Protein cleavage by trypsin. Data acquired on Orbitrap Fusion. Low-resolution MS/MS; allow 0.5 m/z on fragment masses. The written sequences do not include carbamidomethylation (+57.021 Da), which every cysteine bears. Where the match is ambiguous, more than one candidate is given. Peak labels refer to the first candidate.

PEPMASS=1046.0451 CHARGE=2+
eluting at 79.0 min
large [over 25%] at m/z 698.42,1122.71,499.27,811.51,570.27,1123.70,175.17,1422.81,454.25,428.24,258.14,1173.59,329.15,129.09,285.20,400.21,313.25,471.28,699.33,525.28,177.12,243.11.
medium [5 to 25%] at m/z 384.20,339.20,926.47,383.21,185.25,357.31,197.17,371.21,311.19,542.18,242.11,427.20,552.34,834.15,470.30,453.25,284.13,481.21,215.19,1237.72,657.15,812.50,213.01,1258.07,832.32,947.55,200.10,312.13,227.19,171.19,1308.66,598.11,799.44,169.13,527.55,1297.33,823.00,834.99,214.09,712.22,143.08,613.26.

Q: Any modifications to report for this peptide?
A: No, there is none to report.

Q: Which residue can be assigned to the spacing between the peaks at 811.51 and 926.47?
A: That is a gap of 114.96, so it matches aspartate (D) (residue mass 115.03).

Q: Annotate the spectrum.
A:
| m/z | ion |
|---|---|
| 175.17 | y1 |
| 698.42 | y8 |
| 811.51 | y9 |
| 926.47 | y10 |
| 1122.71 | y12 |
| 1237.72 | y13 |
| 1308.66 | y14 |
| 1422.81 | y16 |
| 258.14 | b3 |
| 357.31 | b4 |
| 428.24 | b5 |
| 499.27 | b6 |
| 570.27 | b7 |
| 215.19 | y2-NH3 |
| 313.25 | y3-H2O |
| 384.20 | y4-H2O |
| 169.13 | b2-H2O |
| 339.20 | b4-H2O |
| 481.21 | b6-H2O |
| 552.34 | b7-H2O |
| 329.15 | a4 |
| 400.21 | a5 |
| 471.28 | a6 |
| 699.33 | y8 iso1 |
| 812.50 | y9 iso1 |
| 1123.70 | y12 iso1 |

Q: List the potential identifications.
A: {"ADAVAAAVGGADPVDIPAAGAVGR": 0.99}

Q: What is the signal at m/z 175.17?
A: The ion y1 accounts for m/z 175.17: the last residue (R), charge 1+.

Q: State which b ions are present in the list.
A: b3, b4, b5, b6 and b7.